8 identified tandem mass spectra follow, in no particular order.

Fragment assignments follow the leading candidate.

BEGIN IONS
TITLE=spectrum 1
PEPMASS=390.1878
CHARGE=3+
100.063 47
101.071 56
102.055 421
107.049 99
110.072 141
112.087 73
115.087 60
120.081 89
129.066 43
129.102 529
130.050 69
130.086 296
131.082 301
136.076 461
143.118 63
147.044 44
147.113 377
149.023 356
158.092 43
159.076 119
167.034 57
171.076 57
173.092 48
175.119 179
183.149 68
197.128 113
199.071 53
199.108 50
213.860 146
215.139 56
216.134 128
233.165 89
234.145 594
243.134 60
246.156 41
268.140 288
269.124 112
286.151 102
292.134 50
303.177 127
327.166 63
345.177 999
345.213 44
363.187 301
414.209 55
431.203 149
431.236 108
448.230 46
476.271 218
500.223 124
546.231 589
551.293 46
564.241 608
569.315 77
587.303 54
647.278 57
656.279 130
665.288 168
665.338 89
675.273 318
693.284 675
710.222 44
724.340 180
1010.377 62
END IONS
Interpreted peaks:
  147.113 y_1+
  234.145 y_2+
  363.187 y_3+
  476.271 y_4+
  286.151 b_2+
  564.241 b_4+
  693.284 b_5+
  129.102 y_1-H2O+
  130.086 y_1-NH3+
  216.134 y_2-H2O+
  345.177 y_3-H2O+
  173.092 y_3-H2O++
  587.303 y_5-H2O+
  268.140 b_2-H2O+
  269.124 b_2-NH3+
  431.203 b_3-H2O+
  546.231 b_4-H2O+
  675.273 b_5-H2O+
  102.055 a_1+
  665.288 a_5+
  215.139 int. EI-CO
  243.134 int. EI
  112.087 immonium R-NH3
  136.076 immonium Y
Top candidate: ERYDEIESK
Confidence: 99%
Explained intensity: 67% | Neutral mass: 1167.542 Da

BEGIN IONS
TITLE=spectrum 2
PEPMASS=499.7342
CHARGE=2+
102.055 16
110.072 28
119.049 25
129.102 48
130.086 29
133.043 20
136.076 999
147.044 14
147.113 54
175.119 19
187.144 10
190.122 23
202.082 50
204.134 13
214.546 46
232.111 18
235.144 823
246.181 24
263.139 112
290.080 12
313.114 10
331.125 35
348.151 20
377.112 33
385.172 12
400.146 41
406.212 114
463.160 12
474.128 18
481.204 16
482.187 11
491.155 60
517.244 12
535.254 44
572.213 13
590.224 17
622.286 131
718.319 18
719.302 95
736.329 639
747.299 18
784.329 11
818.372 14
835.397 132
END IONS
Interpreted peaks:
  147.113 y_1+
  246.181 y_2+
  406.212 y_3+
  535.254 y_4+
  622.286 y_5+
  736.329 y_6+
  835.397 y_7+
  263.139 b_2+
  129.102 y_1-H2O+
  130.086 y_1-NH3+
  517.244 y_4-H2O+
  718.319 y_6-H2O+
  719.302 y_6-NH3+
  818.372 y_7-NH3+
  235.144 a_2+
  202.082 int. NS
  290.080 int. EC(+57.02)
  313.114 int. NSE-H2O
  331.125 int. NSE
  377.112 int. SEC(+57.02)
  491.155 int. NSEC(+57.02)
  102.055 immonium E
  133.043 immonium C(cam)
  136.076 immonium Y
Top candidate: YVNSEC(+57.02)VK
Confidence: 99%
Explained intensity: 90% | Neutral mass: 997.454 Da

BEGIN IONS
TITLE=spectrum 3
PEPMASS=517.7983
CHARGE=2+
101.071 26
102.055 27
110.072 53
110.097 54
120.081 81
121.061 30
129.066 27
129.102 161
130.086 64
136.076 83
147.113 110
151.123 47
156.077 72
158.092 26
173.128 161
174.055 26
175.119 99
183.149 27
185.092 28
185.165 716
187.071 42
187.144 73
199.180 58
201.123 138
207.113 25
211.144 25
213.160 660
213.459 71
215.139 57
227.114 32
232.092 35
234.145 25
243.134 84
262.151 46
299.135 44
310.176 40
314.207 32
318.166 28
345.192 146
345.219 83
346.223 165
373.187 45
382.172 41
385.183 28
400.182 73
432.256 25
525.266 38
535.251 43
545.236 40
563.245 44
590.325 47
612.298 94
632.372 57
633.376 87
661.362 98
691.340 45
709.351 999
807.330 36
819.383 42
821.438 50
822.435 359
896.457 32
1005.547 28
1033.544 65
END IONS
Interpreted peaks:
  147.113 y_1+
  310.176 y_2+
  525.266 y_4+
  612.298 y_5+
  709.351 y_6+
  822.435 y_7+
  213.160 b_2+
  129.102 y_1-H2O+
  130.086 y_1-NH3+
  691.340 y_6-H2O+
  185.165 a_2+
  183.149 int. IP-CO
  185.092 int. PS
  211.144 int. IP
  299.135 int. PSN
  400.182 int. PSNT
  563.245 int. PSNTY
  136.076 immonium Y
Top candidate: VIIPSNTYK
Confidence: 99%
Explained intensity: 58% | Neutral mass: 1033.582 Da

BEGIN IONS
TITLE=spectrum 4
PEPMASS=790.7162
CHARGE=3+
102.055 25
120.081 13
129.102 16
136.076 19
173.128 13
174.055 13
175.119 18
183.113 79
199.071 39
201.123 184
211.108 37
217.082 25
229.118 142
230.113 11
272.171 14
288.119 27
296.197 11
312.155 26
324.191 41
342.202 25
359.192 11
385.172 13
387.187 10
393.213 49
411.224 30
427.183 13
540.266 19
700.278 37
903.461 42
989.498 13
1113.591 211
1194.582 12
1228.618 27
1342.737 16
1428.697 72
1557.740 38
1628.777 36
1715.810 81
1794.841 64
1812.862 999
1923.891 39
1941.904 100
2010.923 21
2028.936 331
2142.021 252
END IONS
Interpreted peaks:
  175.119 y_1+
  272.171 y_2+
  1113.591 y_9+
  1228.618 y_10+
  1428.697 y_12+
  1557.740 y_13+
  1628.777 y_14+
  1715.810 y_15+
  1812.862 y_16+
  1941.904 y_17+
  2028.936 y_18+
  2142.021 y_19+
  229.118 b_2+
  342.202 b_3+
  1794.841 y_16-H2O+
  1923.891 y_17-H2O+
  2010.923 y_18-H2O+
  211.108 b_2-H2O+
  324.191 b_3-H2O+
  411.224 b_4-H2O+
  540.266 b_5-H2O+
  102.055 a_1+
  201.123 a_2+
  199.071 int. SE-H2O
  217.082 int. SE
  288.119 int. SAE
  385.172 int. EPSA
Top candidate: EVLSEPSAEAEDGWQSVQRPR
Confidence: 99%
Explained intensity: 88% | Neutral mass: 2369.127 Da

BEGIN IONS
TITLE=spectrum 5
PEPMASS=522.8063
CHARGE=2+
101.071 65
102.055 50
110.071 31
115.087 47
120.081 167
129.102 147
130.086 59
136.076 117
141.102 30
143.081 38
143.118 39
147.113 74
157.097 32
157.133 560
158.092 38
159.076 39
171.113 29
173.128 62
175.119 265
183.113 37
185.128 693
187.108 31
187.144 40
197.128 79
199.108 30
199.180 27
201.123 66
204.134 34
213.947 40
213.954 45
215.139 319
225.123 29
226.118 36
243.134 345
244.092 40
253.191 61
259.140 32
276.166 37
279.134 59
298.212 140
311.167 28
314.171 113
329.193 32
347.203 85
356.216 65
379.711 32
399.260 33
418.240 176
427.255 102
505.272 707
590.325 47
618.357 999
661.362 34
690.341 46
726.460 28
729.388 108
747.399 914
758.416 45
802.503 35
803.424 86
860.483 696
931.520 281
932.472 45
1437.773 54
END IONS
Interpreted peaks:
  175.119 y_1+
  276.166 y_2+
  347.203 y_3+
  418.240 y_4+
  505.272 y_5+
  618.357 y_6+
  747.399 y_7+
  860.483 y_8+
  931.520 y_9+
  185.128 b_2+
  298.212 b_3+
  427.255 b_4+
  158.092 y_1-NH3+
  259.140 y_2-NH3+
  329.193 y_3-H2O+
  729.388 y_7-H2O+
  157.133 a_2+
  399.260 a_4+
  115.087 int. AA-CO
  143.081 int. AA
  159.076 int. SA
  173.128 int. LS-CO
  183.113 int. LS-H2O
  201.123 int. LS
  215.139 int. LE-CO
  225.123 int. LE-H2O
  243.134 int. LE
  314.171 int. ALE
  356.216 int. LEL
  102.055 immonium E
Top candidate: LALELSAATR
Confidence: 99%
Explained intensity: 80% | Neutral mass: 1043.598 Da

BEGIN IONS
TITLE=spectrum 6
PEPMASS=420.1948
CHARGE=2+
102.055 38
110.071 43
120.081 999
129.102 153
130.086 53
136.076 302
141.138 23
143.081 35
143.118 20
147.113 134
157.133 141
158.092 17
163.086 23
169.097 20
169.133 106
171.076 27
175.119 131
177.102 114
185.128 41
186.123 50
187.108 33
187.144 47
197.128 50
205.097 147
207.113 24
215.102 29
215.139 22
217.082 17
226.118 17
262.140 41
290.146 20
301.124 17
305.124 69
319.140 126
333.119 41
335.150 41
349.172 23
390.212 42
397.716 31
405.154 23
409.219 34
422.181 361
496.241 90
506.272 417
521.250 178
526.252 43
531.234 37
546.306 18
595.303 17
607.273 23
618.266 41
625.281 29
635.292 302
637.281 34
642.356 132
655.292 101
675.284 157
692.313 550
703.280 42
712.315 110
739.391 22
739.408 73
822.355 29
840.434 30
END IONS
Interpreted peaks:
  175.119 y_1+
  335.150 y_2+
  422.181 y_3+
  521.250 y_4+
  635.292 y_5+
  692.313 y_6+
  205.097 b_2+
  319.140 b_3+
  158.092 y_1-NH3+
  405.154 y_3-NH3+
  618.266 y_5-NH3+
  675.284 y_6-NH3+
  177.102 a_2+
  169.097 int. VS-H2O
  187.108 int. VS
  120.081 immonium F
Top candidate: FGNVSC(+57.02)R
Confidence: 99%
Explained intensity: 52% | Neutral mass: 838.375 Da

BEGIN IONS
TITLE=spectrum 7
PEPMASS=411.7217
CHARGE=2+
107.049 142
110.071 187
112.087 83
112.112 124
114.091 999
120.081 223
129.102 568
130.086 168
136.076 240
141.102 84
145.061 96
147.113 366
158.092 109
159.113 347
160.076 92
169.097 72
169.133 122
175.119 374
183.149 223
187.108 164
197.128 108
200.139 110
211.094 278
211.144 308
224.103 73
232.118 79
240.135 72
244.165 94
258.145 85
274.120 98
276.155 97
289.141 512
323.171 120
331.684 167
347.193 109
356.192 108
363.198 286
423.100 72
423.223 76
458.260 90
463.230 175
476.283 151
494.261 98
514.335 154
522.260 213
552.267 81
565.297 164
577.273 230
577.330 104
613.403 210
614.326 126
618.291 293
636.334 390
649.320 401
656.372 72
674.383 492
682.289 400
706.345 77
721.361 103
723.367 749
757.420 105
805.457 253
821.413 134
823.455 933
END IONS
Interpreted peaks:
  147.113 y_1+
  276.155 y_2+
  347.193 y_3+
  494.261 y_4+
  565.297 y_5+
  636.334 y_6+
  723.367 y_7+
  187.108 b_2+
  258.145 b_3+
  129.102 y_1-H2O+
  130.086 y_1-NH3+
  706.345 y_7-NH3+
  169.097 b_2-H2O+
  240.135 b_3-H2O+
  159.113 a_2+
  120.081 immonium F
Top candidate: VSAAFAEK
Confidence: 99%
Explained intensity: 27% | Neutral mass: 821.429 Da

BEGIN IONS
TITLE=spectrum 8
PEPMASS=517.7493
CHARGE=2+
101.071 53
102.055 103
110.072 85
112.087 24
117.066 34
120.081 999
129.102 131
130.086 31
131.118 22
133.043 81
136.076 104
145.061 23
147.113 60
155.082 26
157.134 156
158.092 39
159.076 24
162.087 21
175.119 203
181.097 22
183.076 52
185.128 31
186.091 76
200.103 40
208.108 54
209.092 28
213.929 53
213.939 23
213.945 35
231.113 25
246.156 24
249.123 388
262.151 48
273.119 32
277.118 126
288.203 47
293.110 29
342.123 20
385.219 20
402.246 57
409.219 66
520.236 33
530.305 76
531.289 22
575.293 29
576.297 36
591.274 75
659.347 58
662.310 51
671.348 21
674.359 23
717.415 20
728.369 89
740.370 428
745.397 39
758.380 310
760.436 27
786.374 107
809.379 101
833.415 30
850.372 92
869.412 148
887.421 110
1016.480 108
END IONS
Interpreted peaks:
  175.119 y_1+
  262.151 y_2+
  520.236 y_4+
  591.274 y_5+
  662.310 y_6+
  809.379 y_7+
  158.092 y_1-NH3+
  208.108 b_2-H2O+
  209.092 b_2-NH3+
  101.071 a_1+
  102.055 immonium E
  112.087 immonium R-NH3
  120.081 immonium F
Top candidate: QPFAAEESR
Confidence: 99%
Explained intensity: 33% | Neutral mass: 1033.484 Da

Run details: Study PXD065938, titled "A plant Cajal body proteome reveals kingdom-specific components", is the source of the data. Species: Nicotiana benthamiana. Proteins were cut into peptides with trypsin. The software merged each recognised isotope cluster into one peak at charge 1.